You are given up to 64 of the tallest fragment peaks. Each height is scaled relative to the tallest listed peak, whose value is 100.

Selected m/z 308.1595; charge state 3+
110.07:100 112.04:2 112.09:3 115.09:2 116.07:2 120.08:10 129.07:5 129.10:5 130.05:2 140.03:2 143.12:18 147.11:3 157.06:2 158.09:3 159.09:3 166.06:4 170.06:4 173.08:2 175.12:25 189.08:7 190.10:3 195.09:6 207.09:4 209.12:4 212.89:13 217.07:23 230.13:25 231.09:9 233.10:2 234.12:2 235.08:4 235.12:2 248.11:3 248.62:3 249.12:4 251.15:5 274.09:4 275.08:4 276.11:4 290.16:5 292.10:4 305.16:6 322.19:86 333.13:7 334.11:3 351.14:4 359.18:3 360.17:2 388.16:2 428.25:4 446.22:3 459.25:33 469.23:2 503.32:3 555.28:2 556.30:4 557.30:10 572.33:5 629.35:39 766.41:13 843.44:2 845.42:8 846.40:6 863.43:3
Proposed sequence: [Acetyl]-NHGIHFR
Chance of being right: 0.90
Other possibilities: none
Modifications: acetylation on the N-terminus
Calculated mass: 921.4569 Da
Mass error: -0.3 ppm
Explained intensity: 66%
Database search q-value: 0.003
Measured neutral mass: 921.457 Da
Ions assigned:
immonium H	110.07
immonium R-NH3	112.09
immonium F	120.08
a(1)	129.07
b(1)	157.06
y(1)-NH3	158.09
y(1)	175.12
int HG	195.09
y(3)^2+	230.13
int IH	251.15
b(2)-H2O	276.11
y(2)-NH3	305.16
y(2)	322.19
b(3)-H2O	333.13
b(3)-NH3	334.11
b(3)	351.14
b(4)-H2O	446.22
y(3)	459.25
y(4)	572.33
y(5)	629.35
y(6)	766.41

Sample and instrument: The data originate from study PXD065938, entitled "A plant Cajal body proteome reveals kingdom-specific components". Biological source: Nicotiana benthamiana. The sample: material: leaf; extract: streptavidin-enriched biotinylated proteins; treatment: biotin labelling; method: Q Exactive HF, top7; pooled peak list. Digest: trypsin. Fragment peaks have been charge-reduced to 1+ wherever their charge could be determined.